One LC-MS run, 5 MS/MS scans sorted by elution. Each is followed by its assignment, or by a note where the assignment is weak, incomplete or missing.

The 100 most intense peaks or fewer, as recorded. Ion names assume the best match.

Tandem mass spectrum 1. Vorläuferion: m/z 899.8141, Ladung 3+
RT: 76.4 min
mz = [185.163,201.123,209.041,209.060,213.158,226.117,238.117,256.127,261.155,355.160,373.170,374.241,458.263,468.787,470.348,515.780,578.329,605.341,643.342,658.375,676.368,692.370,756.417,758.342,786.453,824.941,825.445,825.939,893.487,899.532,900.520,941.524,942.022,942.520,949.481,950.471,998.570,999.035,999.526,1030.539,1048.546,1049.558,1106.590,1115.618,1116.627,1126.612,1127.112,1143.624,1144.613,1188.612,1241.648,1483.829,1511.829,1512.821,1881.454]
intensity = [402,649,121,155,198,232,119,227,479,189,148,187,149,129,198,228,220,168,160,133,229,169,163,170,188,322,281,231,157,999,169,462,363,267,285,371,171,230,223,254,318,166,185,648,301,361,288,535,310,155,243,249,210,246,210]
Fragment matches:
ion	m/z
a_2	201.123
int. PSA-H2O	238.117
int. PSA	256.127
y_2	261.155
b_4-H2O	355.160
b_4	373.170
y_3	374.241
y_5	578.329
int. PSAIHV	605.341
int. PRPGHI	658.375
y_6	692.370
b_15²⁺	756.417
b_16²⁺	824.941
b_16²⁺ M+1	825.445
b_16²⁺ M+2	825.939
b_9	893.487
y_8	949.481
b_10	1030.539
y_9	1048.546
y_9 M+1	1049.558
b_11	1143.624
a_15	1483.829
b_15	1511.829
b_15 M+1	1512.821
Suggested sequence: EVSGIPRPGHIPSAIHVAWNGFLNK selected as M+1
Certainty: high
Alternatives: none
Modified residues: none; Source protein: Sulfurtransferase (NITMOv2_3597, A0A0K2GGM9); Residues whose order the peaks leave open: E1-G4, I5-G9, P12-I15, A18-W19, G21-F22, N24-K25

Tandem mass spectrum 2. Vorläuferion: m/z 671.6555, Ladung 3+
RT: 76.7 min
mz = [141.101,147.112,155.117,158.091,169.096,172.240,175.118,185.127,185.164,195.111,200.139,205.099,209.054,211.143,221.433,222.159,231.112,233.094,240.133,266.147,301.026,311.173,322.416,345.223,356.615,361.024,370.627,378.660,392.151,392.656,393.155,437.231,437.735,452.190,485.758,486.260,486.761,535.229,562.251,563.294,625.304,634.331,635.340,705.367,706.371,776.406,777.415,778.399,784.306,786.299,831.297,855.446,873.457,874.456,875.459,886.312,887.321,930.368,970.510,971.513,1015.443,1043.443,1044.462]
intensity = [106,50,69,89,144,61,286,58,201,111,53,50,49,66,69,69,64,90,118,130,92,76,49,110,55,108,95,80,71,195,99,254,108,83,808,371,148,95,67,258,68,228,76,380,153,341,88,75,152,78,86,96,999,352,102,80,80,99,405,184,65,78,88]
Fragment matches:
ion	m/z
int. PA-CO	141.101
y_1-NH3	158.091
int. PA	169.096
y_1	175.118
a_2	185.164
int. PP	195.111
int. LP	211.143
int. PAA	240.133
int. PPA	266.147
y_3	345.223
b_7²⁺	392.151
y_9²⁺	437.231
y_9²⁺ M+1	437.735
y_10²⁺	485.758
y_10²⁺ M+1	486.260
y_10²⁺ M+2	486.761
y_5	563.294
y_6	634.331
y_6 M+1	635.340
y_7	705.367
y_7 M+1	706.371
y_8	776.406
y_8 M+1	777.415
y_9-H2O	855.446
y_9	873.457
y_9 M+1	874.456
y_9 M+2	875.459
b_8	930.368
y_10	970.510
y_10 M+1	971.513
b_9	1043.443
Suggested sequence: VLPGPEHFLPPAAASMGIR plus an iron(III) ion in place of three protons (+52.911 Da), site not determined
Certainty: high
Alternatives: none
Source protein: Pyruvate:ferredoxin oxidoreductase delta subunit (PorD) (porD, A0A0K2G8I3)

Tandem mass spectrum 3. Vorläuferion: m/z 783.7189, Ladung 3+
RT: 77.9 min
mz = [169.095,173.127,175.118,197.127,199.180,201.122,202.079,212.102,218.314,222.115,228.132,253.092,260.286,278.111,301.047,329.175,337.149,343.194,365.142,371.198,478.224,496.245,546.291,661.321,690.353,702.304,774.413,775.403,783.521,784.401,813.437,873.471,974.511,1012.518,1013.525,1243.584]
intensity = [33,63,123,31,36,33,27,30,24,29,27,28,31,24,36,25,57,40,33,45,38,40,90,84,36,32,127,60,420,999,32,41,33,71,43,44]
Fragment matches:
ion	m/z
int. TV-CO	173.127
y_1	175.118
int. TV	201.122
b_3	202.079
int. DH	253.092
int. GGY	278.111
a_4	337.149
b_4	365.142
b_5	478.224
y_5	546.291
y_6	661.321
y_7	774.413
y_8	873.471
y_9	974.511
b_12	1243.584
Suggested sequence: SGGYLVIDHTEAMTVIDVNTGR selected as M+1
Certainty: high
Alternatives: none
Modified residues: none; Source protein: Ribonuclease G (rng, A0A0K2G8M1); Residues whose order the peaks leave open: S1-G3, V6-A12, V18-G21

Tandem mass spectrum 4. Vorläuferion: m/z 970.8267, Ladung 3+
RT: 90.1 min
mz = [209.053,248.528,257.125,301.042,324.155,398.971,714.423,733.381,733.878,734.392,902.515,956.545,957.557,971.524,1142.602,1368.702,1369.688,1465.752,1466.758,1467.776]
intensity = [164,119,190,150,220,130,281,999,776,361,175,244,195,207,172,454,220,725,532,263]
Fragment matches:
ion	m/z
b_3	257.125
int. PPE	324.155
y_6	714.423
y_13²⁺	733.381
y_13²⁺ M+1	733.878
y_8	956.545
y_8 M+1	957.557
y_10	1142.602
y_12	1368.702
y_13	1465.752
y_13 M+1	1466.758
Suggested sequence: NAAGNDPDVHVLQLPPEADLELNALQR selected as M+1
Certainty: low
Alternatives: none

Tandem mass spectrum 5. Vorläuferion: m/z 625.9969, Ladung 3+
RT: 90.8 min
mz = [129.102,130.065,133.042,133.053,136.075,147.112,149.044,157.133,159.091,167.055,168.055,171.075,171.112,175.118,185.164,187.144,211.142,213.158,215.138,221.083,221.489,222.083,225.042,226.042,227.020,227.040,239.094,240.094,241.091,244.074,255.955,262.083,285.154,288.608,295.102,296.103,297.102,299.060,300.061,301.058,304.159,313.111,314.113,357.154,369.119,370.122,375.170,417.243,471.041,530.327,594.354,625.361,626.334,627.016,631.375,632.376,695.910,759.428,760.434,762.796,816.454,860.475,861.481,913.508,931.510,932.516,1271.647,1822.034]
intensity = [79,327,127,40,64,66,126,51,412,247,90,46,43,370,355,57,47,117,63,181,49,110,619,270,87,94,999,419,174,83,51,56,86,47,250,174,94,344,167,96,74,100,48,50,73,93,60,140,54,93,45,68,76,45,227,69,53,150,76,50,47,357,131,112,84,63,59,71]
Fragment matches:
ion	m/z
immonium C(cam)	133.042
immonium W	159.091
y_1	175.118
a_2	185.164
b_2	213.158
int. LGN	285.154
y_2	304.159
int. C[Carbamidomethyl]TL-H2O	357.154
int. C[Carbamidomethyl]TL	375.170
y_3	417.243
y_4	530.327
y_5	631.375
y_5 M+1	632.376
y_6	759.428
y_6 M+1	760.434
y_7	860.475
y_7 M+1	861.481
y_8-H2O	913.508
y_8	931.510
y_8 M+1	932.516
y_11-NH3	1271.647
Suggested sequence: LVC[Carbamidomethyl]TLGNWATQTLLER selected as M+1
Certainty: very high
Alternatives: none
Modified residues: carbamidomethylation on C3; Source protein: Type-4 uracil-DNA glycosylase (udgA, A0A0K2GAD7); Residues whose order the peaks leave open: L1-V2, C3-W8

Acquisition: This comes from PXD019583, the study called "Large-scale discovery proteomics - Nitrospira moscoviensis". The biological source of the sample is Nitrospira moscoviensis. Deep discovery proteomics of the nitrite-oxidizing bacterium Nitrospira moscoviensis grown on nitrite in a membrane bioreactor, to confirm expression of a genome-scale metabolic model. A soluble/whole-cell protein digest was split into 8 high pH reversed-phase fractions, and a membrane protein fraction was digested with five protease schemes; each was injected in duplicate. Recorded for this sample: run type: fraction series; strain: M-1; genome: NZ_CP011801.1; material: cells; medium: NOB mineral salts medium with nitrite; setting: membrane bioreactor, steady state; extract: soluble protein fraction, high pH reversed-phase fractionated; fraction: high pH fraction 8. Digestion enzyme: trypsin. Spectra from Q Exactive.